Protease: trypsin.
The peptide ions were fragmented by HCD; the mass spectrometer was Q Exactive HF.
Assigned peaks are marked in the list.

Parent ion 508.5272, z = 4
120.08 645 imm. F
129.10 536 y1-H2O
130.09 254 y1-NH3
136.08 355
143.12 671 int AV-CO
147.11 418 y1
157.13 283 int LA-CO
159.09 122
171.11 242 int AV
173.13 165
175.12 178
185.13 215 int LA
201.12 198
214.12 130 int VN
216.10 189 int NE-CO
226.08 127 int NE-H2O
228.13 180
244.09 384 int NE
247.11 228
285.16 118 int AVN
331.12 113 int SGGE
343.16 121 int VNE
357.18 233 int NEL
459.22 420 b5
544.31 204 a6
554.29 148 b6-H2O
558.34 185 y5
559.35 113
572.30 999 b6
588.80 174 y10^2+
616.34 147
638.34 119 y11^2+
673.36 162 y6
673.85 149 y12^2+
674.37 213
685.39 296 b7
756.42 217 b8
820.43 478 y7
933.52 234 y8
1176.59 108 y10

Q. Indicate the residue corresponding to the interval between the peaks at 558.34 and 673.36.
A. They sit 115.02 apart, and that matches aspartate (D) (residue mass 115.03).

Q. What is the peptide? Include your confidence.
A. KSGGELLAVNELFDRGPTK
P(correct): 99%

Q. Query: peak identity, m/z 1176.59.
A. m/z 1176.59: y10, the last 10 residues (NELFDRGPTK), charge 1+.

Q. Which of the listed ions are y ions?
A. y1, y5, y6, y7, y8, y10, y11 and y12.